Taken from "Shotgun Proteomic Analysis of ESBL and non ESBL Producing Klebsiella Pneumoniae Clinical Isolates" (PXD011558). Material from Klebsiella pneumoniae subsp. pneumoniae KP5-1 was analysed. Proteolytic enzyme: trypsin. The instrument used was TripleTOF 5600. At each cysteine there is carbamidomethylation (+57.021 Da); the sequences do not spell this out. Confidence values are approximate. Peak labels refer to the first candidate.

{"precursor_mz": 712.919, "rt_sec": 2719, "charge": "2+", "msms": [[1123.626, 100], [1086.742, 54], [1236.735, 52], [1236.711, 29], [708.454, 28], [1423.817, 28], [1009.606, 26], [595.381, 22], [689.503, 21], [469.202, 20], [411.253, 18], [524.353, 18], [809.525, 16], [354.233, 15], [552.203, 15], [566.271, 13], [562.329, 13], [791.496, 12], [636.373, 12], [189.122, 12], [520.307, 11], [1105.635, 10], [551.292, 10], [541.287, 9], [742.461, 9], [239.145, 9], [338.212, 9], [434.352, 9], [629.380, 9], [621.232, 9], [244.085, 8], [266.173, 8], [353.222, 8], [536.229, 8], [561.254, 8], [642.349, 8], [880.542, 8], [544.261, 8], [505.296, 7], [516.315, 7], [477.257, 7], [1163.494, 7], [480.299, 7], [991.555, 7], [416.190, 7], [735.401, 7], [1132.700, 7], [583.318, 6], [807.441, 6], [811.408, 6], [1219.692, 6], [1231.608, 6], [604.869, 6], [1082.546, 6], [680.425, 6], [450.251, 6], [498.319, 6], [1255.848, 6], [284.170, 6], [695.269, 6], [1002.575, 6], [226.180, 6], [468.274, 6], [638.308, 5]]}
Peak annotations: 1123.626 -> b_11 | 1236.711 -> b_12 | 708.454 -> b_7 | 1009.606 -> b_10 | 595.381 -> b_6 | 411.253 -> b_4 | 524.353 -> b_5 | 809.525 -> b_8 | 791.496 -> b_8-H2O | 189.122 -> y_2 | 1105.635 -> b_11-H2O | 880.542 -> b_9 | 991.555 -> b_10-H2O | 1219.692 -> b_12-NH3
Putative peptide: LPSLLALTAENLLG (confident, 98%)
Modifications: none; Calculated monoisotopic mass: 1423.8286 Da; Backbone bonds with an ion: 9 of 13; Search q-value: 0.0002; Neutral mass: 1423.823 Da